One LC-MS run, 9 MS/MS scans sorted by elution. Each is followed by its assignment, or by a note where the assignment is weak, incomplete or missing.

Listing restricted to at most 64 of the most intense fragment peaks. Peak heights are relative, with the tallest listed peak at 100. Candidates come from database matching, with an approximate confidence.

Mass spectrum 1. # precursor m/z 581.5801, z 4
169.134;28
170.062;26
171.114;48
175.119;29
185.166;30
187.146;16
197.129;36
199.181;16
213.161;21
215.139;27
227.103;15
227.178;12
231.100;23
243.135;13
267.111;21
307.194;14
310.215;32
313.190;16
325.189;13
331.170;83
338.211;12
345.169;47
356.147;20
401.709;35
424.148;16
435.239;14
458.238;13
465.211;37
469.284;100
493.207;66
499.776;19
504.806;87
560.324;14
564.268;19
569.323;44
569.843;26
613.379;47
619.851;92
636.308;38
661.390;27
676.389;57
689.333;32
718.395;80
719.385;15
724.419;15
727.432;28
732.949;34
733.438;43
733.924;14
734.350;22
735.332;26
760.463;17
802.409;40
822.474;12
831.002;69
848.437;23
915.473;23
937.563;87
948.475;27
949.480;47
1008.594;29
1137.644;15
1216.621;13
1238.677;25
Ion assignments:
y1 +R	175.119
y5	613.379
y5++	307.194
y6 +N	727.432
y8 +PL	937.563
y8++	469.284
y8+++	313.190
y9 +A	1008.594
y9++	504.806
y10 +E	1137.644
y10++	569.323
y11 +T	1238.677
y11++	619.851
y12++ +L	676.389
y15++ +PVL	831.002
y19+++	718.395
b2 +VA	171.114
y10-H2O++	560.324
y13-NH3++	724.419
y15-NH3++	822.474
internal-PV-CO	169.134
internal-VL-CO	185.166
internal-LT-CO	187.146
internal-PV	197.129
internal-LL-CO	199.181
internal-VL	213.161
internal-LT	215.139
internal-PE	227.103
internal-LL	227.178
internal-TE	231.100
internal-EH	267.111
internal-PVL	310.215
internal-PLN	325.189
internal-PEE	356.147
internal-PEEH	493.207
Ranked matches:
* VAPEEHPVLLTEAPLNPK[Dimethyl]ANR (0.85)
Modifications: dimethylation on K18 | Calculated mass: 2322.2696 Da | Error: +9.3 ppm | Matched intensity: 62% | Observed mass: 2322.291 Da

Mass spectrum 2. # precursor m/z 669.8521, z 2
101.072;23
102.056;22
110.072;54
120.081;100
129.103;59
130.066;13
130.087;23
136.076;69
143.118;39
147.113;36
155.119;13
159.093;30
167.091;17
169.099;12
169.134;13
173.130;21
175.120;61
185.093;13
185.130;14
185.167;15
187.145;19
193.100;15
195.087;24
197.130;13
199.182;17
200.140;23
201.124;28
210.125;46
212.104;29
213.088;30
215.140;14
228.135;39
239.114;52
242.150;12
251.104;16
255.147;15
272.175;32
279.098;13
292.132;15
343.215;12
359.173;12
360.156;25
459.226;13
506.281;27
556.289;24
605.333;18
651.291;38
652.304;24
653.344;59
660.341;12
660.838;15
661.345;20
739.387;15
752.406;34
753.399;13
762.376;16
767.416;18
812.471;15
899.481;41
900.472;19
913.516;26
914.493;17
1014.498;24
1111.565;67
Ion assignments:
y1 +R	175.120
y2 +P	272.175
y3 +A	343.215
y4 +Y	506.281
y5 +F	653.344
y6 +V	752.406
y7 +F	899.481
y8 +D	1014.498
y9 +P	1111.565
y9++	556.289
b2 +K[Formyl]A	228.135
y2-NH3	255.147
b2-H2O	210.125
a1	129.103
a2	200.140
prec-H2O++	660.838
prec-NH3++	661.345
internal-AP	169.099
internal-PD-CO	185.093
internal-PD	213.088
internal-PDF	360.156
internal-PDFV	459.226
immonium F	120.081
immonium Y	136.076
Ranked matches:
* K[Formyl]APDFVFYAPR (0.50)
* [Formyl]-KAPDFVFYAPR (0.05)
Too few site-determining ions to place the modification firmly.
Observed mass: 1337.690 Da

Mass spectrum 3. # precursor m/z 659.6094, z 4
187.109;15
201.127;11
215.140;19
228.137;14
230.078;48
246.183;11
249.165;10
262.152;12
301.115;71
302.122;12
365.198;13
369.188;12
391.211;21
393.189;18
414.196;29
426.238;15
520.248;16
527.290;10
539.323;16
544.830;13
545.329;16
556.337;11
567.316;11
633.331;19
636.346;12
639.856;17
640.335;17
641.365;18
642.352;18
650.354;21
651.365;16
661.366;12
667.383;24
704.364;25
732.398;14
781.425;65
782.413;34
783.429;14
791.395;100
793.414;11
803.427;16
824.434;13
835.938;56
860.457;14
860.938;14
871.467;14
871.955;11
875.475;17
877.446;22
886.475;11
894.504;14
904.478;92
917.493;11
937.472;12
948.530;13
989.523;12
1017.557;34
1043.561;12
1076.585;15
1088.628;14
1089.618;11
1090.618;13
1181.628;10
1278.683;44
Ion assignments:
y2 +VK	246.183
y10	1181.628
y11 +P	1278.683
y15++	835.938
b4	426.238
b5 +L	539.323
b6 +Q	667.383
b7 +N	781.425
b8 +L	894.504
b6-NH3	650.354
b9-NH3	948.530
internal-PGTH	393.189
Ranked matches:
* K[Methyl]PADLQNLAPGTHPPFITFNSEVK (0.30)
* KPAD[Methyl]LQNLAPGTHPPFITFNSEVK (0.10)
Too few site-determining ions to place the modification firmly.
Observed mass: 2634.408 Da

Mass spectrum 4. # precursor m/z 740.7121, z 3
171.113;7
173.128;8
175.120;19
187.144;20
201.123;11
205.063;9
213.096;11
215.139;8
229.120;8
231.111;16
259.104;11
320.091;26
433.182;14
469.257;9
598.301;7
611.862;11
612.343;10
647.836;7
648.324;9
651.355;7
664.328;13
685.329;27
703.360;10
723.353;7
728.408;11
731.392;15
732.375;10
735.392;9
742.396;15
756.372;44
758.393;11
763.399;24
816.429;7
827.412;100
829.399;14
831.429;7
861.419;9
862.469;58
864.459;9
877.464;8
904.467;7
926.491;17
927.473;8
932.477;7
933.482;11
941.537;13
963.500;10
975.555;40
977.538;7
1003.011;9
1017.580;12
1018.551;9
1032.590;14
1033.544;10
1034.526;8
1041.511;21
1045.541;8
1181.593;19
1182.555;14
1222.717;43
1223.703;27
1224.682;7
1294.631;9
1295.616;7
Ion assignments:
y1 +R	175.120
y3 +FF	469.257
y4 +E	598.301
y5 +S	685.329
y6 +A	756.372
y7 +A	827.412
y8 +V	926.491
y9 +D	1041.511
b6	664.328
b7 +V	763.399
b8 +V	862.469
b9 +I	975.555
b10 +G	1032.590
b12 +M[Oxidation]D	1294.631
internal-IG	171.113
internal-GM[Oxidation]	205.063
internal-GM[Oxidation]D	320.091
Ranked matches:
* AGYTDK[Dimethyl]VVIGM[Oxidation]DVAASEFFR (0.80)
Observed mass: 2219.114 Da

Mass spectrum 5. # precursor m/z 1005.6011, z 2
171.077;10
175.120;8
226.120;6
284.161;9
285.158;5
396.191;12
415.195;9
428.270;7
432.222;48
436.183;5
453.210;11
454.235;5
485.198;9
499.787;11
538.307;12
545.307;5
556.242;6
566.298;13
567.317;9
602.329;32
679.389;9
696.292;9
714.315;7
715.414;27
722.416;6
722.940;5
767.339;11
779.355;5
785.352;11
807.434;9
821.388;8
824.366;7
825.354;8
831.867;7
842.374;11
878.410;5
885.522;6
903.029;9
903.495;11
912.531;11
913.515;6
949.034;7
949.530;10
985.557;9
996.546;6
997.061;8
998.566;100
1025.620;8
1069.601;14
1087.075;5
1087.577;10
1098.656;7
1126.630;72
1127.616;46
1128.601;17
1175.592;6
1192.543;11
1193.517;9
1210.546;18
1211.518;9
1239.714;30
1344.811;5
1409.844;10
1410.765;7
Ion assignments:
y1 +R	175.120
y4 +PVG	428.270
y10	912.531
y11 +I	1025.620
y13 +YK[Dimethyl]	1344.811
y18++	949.034
b5	567.317
b8 +VYK[Dimethyl]	985.557
b9 +I	1098.656
prec-NH3++	997.061
y18++ isotope	949.530
Ranked matches:
* LPLQDVYK[Dimethyl]IGGIGTVPVGR (0.40)
Observed mass: 2009.188 Da

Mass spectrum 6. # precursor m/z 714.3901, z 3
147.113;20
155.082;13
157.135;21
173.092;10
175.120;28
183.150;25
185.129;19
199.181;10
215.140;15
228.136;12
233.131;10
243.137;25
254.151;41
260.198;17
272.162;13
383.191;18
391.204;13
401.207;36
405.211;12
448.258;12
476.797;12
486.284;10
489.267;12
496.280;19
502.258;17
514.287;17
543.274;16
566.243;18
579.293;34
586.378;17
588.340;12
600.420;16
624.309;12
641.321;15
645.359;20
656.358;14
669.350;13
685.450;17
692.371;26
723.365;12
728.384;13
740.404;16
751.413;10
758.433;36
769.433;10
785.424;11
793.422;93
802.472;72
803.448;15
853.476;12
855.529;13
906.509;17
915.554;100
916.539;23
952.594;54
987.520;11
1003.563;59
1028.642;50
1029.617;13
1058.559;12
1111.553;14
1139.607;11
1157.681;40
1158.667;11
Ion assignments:
y1 +R	175.120
y4 +FQE	579.293
y5 +I	692.371
y6 +T	793.422
y7 +I	906.509
y8 +P	1003.563
b6	641.321
b7 +V	740.404
b8 +I	853.476
b6-NH3	624.309
b7-NH3	723.365
Ranked matches:
* [Formyl]-AENGKLVINGNPITIFQER (0.65)
* AENGK[Formyl]LVINGNPITIFQER (0.20)
Too few site-determining ions to place the modification firmly.
Organism: Homo sapiens | Observed mass: 2140.148 Da

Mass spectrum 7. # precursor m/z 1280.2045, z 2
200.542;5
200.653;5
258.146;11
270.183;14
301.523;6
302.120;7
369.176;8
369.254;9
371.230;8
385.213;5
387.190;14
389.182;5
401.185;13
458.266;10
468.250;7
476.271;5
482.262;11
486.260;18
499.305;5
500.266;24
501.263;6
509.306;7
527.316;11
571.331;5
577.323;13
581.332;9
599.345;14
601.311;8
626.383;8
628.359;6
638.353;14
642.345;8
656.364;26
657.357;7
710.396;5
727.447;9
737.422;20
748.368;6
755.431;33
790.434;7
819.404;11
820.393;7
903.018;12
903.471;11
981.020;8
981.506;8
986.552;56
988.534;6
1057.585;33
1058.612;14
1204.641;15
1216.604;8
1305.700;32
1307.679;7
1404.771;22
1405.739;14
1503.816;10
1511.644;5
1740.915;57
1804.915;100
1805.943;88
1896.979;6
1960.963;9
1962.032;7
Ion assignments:
y4	476.271
y5 +T	577.323
y7 +NV	790.434
y9 +PV	986.552
y10 +A	1057.585
y11 +F	1204.641
y12 +T	1305.700
y13 +V	1404.771
y14 +V	1503.816
y18++	981.020
b4	387.190
b5 +V	486.260
b6 +L	599.345
b7 +K[Formyl]	755.431
y4-H2O	458.266
b4-H2O	369.176
b5-H2O	468.250
b6-H2O	581.332
b7-H2O	737.422
internal-TGV	258.146
internal-GVL	270.183
internal-TGVL	371.230
internal-P[Oxidation]GMV	401.185
Ranked matches:
* VETGVLK[Formyl]P[Oxidation]GMVVTFAPVNVTTEVK (0.65)
* VETGVLK[Formyl]PGM[Oxidation]VVTFAPVNVTTEVK (0.20)
Too few site-determining ions to place the modification firmly.
Observed mass: 2558.394 Da

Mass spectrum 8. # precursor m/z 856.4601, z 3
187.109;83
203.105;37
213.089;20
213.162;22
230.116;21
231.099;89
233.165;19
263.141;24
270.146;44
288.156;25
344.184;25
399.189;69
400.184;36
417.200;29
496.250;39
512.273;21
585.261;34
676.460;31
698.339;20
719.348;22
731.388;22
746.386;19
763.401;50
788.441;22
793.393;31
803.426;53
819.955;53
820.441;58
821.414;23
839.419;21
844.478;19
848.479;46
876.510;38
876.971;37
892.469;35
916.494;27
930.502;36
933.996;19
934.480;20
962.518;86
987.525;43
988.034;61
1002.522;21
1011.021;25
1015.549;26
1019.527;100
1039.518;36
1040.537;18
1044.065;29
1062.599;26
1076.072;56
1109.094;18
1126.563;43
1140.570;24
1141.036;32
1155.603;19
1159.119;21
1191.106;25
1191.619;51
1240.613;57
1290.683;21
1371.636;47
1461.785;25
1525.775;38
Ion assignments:
y5	676.460
y13	1525.775
y13++	763.401
y14++ +I	819.955
y16++ +DI	933.996
y17++ +G	962.518
y18++ +N	1019.527
y19++ +L	1076.072
y21++ +TE	1191.106
b2 +SV	187.109
b3 +T	288.156
b4 +E	417.200
y18-NH3++	1011.021
y21-CH4SO++	1159.119
b3-H2O	270.146
b4-H2O	399.189
b5-H2O	512.273
b11-NH3	1126.563
b12-NH3	1240.613
internal-TEL	344.184
internal-LNGD	400.184
y21++ isotope	1191.619
Ranked matches:
* SVTELNGDIITNTM[Oxidation]TLGDIVFK[Methyl]R (0.35)
Observed mass: 2566.358 Da

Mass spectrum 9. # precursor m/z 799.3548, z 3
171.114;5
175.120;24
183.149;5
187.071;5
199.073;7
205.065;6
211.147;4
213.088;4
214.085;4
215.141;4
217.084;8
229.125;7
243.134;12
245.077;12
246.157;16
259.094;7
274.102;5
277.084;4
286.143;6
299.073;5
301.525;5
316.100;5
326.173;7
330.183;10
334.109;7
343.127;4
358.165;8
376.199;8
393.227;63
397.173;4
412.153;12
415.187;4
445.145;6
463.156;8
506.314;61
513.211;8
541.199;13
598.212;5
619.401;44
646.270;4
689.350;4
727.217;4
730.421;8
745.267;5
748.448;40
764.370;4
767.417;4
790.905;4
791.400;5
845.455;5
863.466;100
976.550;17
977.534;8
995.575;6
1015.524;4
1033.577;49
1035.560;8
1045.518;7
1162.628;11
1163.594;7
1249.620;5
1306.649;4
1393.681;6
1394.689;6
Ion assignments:
y1 +R	175.120
y2 +A	246.157
y3 +F	393.227
y4 +I	506.314
y5 +L	619.401
y6 +E	748.448
y7 +D	863.466
y8 +L	976.550
y9 +G	1033.577
y10 +E	1162.628
y11 +S	1249.620
y12 +G	1306.649
y13 +S	1393.681
b2 +FC[Trioxidation]	299.073
b3 +L	412.153
b4 +E	541.199
b5 +G	598.212
b6 +M[Oxidation]	745.267
y2-NH3	229.125
y3-NH3	376.199
y6-H2O	730.421
y7-H2O	845.455
internal-GL	171.114
internal-EG	187.071
internal-ES-H2O	199.073
internal-GM[Oxidation]	205.065
internal-LE-CO	215.141
internal-ES	217.084
internal-LE	243.134
internal-DE	245.077
internal-EE	259.094
internal-M[Oxidation]E	277.084
internal-GLD	286.143
internal-EGM[Oxidation]-H2O	316.100
internal-EGM[Oxidation]	334.109
internal-LDE	358.165
internal-EGLD	415.187
y13 isotope	1394.689
Ranked matches:
* FC[Trioxidation]LEGM[Oxidation]EESGSEGLDELIFAR (0.90)
Modifications: trioxidation on C2 and oxidation on M6 | Calculated mass: 2395.0196 Da | Error: +9.6 ppm | Matched intensity: 81% | Organism: Homo sapiens | Observed mass: 2395.043 Da

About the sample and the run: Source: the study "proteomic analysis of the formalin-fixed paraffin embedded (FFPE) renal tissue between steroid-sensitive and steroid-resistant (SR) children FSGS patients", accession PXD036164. The biological source of the sample is Homo sapiens. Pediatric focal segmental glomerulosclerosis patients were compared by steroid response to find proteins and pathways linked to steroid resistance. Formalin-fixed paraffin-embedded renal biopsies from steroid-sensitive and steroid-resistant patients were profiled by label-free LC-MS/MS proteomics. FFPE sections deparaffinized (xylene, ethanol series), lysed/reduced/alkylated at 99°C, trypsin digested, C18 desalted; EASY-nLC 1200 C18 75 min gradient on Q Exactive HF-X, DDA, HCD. The sample: material: kidney biopsy, formalin-fixed paraffin-embedded; clinical group: focal segmental glomerulosclerosis (children). Digestion: trypsin. The spectra were recorded with HCD fragmentation.